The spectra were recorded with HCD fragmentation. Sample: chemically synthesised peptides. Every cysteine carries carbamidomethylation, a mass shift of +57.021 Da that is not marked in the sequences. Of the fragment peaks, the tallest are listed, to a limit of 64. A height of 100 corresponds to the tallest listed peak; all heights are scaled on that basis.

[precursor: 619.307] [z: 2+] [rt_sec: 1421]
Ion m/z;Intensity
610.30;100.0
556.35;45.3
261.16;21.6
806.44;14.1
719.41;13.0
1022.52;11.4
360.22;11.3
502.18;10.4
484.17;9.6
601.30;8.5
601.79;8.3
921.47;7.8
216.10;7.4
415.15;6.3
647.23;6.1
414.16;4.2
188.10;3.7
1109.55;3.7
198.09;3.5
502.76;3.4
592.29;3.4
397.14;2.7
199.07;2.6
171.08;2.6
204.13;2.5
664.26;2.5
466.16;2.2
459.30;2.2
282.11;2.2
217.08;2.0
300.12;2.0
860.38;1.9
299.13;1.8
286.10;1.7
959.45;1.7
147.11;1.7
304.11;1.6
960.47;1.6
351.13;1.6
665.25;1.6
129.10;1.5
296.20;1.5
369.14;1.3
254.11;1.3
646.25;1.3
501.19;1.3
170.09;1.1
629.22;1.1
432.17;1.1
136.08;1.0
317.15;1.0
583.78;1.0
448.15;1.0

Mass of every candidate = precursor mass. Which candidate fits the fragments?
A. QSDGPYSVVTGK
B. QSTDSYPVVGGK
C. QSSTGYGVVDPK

Result: B, QSTDSYPVVGGK. Match counts for b and y ions: 5 for A, 14 for B and 4 for C.

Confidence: 99%
Identified fragments:
- 129.10: y1-H2O
- 136.08: immonium Y
- 147.11: y1
- 188.10: a2
- 198.09: b2-H2O
- 199.07: b2-NH3
- 204.13: y2
- 216.10: b2
- 217.08: int TD
- 261.16: y3
- 286.10: int STD-H2O
- 296.20: int PVV
- 299.13: b3-H2O
- 300.12: b3-NH3
- 304.11: int STD
- 317.15: b3
- 360.22: y4
- 414.16: b4-H2O
- 415.15: b4-NH3
- 432.17: b4
- 459.30: y5
- 501.19: b5-H2O
- 502.18: b5-NH3
- 502.76: y10-H2O++
- 556.35: y6
- 610.30: prec-H2O++
- 664.26: b6-H2O
- 665.25: b6-NH3
- 719.41: y7
- 806.44: y8
- 860.38: b8-H2O
- 921.47: y9
- 959.45: b9-H2O
- 1022.52: y10
- 1109.55: y11